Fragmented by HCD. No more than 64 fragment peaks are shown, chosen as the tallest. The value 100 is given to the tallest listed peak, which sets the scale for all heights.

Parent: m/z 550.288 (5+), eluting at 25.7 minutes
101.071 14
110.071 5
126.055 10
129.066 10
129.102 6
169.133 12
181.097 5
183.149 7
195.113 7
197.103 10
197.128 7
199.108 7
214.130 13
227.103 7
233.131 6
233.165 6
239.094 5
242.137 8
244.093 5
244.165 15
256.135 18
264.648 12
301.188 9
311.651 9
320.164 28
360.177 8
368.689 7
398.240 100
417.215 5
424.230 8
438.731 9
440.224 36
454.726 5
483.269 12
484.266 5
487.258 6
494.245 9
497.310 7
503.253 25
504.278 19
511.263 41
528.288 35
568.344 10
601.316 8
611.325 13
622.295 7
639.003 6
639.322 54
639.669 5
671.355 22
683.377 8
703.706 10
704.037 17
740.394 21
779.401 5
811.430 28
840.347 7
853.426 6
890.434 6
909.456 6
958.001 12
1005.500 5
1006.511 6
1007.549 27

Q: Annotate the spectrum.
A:
y4: 398.240
b6: 639.322
b5: 511.263
b4: 440.224
b6^2+: 320.164
y9: 811.430
y11: 1007.549
y20^3+: 671.355
y8: 740.394
y11^2+: 504.278
b5^2+: 256.135
y21^3+ 13C: 704.037
y2: 244.165
imm. Q: 101.071
a6: 611.325
b2: 214.130
y19^2+: 958.001
internal-PV-28: 169.133
a5: 483.269
b2-17: 197.103
y21^3+: 703.706
internal-AG: 129.066
y6: 568.344
y3: 301.188
b6-17^2+: 311.651
y7: 683.377
b7-17^2+: 360.177
y5: 497.310
internal-PE-28: 199.108
internal-PP: 195.113
b7^2+: 368.689
b6-17: 622.295
internal-PV: 197.128
internal-PE: 227.103
y19^3+: 639.003
y1-18: 129.102
internal-AGD: 244.093
b8^2+: 417.215
imm. H: 110.071

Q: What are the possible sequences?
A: GRPEAQPPPLSSEHKEPVAGDAVPGPK
Confidence: 99%

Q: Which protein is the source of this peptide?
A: Neurosecretory protein VGF (VGF, O15240), residues 26 to 52.

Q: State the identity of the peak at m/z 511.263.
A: m/z 511.263 is due to b5, that is, the first 5 residues (GRPEA), charge 1+.